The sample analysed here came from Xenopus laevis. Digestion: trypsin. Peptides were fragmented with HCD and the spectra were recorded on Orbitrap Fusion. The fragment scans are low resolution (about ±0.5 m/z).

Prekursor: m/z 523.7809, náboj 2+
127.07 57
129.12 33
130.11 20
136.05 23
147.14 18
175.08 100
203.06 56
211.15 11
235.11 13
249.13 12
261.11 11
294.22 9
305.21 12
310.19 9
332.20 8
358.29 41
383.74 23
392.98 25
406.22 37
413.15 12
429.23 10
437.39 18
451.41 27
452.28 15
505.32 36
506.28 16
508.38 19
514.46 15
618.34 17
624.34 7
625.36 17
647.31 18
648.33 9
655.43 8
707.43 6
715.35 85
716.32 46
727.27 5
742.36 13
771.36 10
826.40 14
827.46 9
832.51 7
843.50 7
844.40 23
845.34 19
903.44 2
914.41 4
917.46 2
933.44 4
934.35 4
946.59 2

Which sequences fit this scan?
* AMEPIVTSAK | 99%

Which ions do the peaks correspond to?
147.14 (y(1)) | 305.21 (y(3)) | 406.22 (y(4)) | 505.32 (y(5)) | 618.34 (y(6)) | 715.35 (y(7)) | 358.29 (y(7)++) | 844.40 (y(8)) | 203.06 (b(2)) | 332.20 (b(3)) | 429.23 (b(4)) | 742.36 (b(7)) | 129.12 (y(1)-H2O) | 826.40 (y(8)-H2O) | 624.34 (b(6)-NH3) | 175.08 (a(2)) | 506.28 (y(5) 13C) | 716.32 (y(7) 13C)

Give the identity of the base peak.
Ion a(2) is the peak at m/z 175.08: the first 2 residues (AM), charge 1+, minus CO.

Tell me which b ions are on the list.
b2, b3, b4 and b7.

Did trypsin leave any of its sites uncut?
None.

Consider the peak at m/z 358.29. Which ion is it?
The identity of the m/z 358.29 peak is y(7)++: the last 7 residues (PIVTSAK), charge 2+.